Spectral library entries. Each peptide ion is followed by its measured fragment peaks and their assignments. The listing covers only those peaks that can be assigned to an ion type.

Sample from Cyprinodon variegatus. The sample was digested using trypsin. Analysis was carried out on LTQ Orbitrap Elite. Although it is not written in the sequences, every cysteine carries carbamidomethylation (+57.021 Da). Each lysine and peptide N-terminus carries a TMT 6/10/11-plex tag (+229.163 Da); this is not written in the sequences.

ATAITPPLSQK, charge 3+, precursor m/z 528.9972
230.170	961	whole tag
301.208	83	b1
376.277	322	y1
402.256	200	b2
449.782	157	y6^2+
455.284	99	b3-H2O
473.292	999	b3
504.334	119	y2
558.382	137	a4
586.376	583	b4
591.367	564	y3
669.415	266	b5-H2O
687.422	292	b5
704.451	120	y4
801.504	235	y5
Confidence: 99%